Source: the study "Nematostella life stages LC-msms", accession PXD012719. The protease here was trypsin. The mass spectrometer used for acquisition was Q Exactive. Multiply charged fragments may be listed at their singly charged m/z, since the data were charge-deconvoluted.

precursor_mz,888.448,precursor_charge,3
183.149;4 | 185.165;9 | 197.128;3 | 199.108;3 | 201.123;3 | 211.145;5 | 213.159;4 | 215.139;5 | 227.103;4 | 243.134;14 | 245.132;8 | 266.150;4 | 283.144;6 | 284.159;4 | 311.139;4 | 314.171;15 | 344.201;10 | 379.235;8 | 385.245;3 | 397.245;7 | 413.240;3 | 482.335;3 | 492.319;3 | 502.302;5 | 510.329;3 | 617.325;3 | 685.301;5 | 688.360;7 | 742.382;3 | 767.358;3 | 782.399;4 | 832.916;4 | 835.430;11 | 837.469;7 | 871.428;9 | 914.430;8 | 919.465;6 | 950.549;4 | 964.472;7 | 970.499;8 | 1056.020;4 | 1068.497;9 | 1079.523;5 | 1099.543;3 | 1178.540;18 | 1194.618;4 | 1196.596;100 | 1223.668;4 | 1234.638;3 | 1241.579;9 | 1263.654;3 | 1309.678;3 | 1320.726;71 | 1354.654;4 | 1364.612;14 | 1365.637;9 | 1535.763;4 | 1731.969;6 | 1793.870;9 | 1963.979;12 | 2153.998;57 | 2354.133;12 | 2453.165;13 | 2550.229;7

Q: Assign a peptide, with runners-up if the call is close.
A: {"IPVSLPTELEDC[Carbamidomethyl]IPEVEEFYRK": "99%"}

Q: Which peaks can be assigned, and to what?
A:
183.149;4 a2 | 185.165;9 ? | 197.128;3 int(PV) | 199.108;3 int(PT) | 201.123;3 int(SL) | 211.145;5 b2 | 213.159;4 ? | 215.139;5 int(EL-CO) | 227.103;4 int(PE) | 243.134;14 int(EL) | 245.132;8 ? | 266.150;4 int(PVS-H2O) | 283.144;6 int(FY-CO) | 284.159;4 int(PVS) | 311.139;4 int(FY) | 314.171;15 ? | 344.201;10 ? | 379.235;8 b4-H2O | 385.245;3 ? | 397.245;7 b4 | 413.240;3 ? | 482.335;3 a5 | 492.319;3 b5-H2O | 502.302;5 ? | 510.329;3 b5 | 617.325;3 ? | 685.301;5 int(PTELED) | 688.360;7 ? | 742.382;3 y5 | 767.358;3 ? | 782.399;4 ? | 832.916;4 ? | 835.430;11 ? | 837.469;7 b8 | 871.428;9 y6 | 914.430;8 ? | 919.465;6 ? | 950.549;4 b9 | 964.472;7 ? | 970.499;8 y7 | 1056.020;4 ? | 1068.497;9 y17-H2O++ | 1079.523;5 ? | 1099.543;3 y8 | 1178.540;18 ? | 1194.618;4 b11 | 1196.596;100 y9 | 1223.668;4 ? | 1234.638;3 ? | 1241.579;9 ? | 1263.654;3 ? | 1309.678;3 y10 | 1320.726;71 ? | 1354.654;4 b12 | 1364.612;14 ? | 1365.637;9 ? | 1535.763;4 ? | 1731.969;6 ? | 1793.870;9 ? | 1963.979;12 ? | 2153.998;57 y17 | 2354.133;12 y19 | 2453.165;13 y20 | 2550.229;7 y21

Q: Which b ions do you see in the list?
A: b2, b4, b5, b8, b9, b11 and b12.

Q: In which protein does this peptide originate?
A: Cullin-5 (NEMVEDRAFT_v1g244232, A7SC24), residues 548 to 569.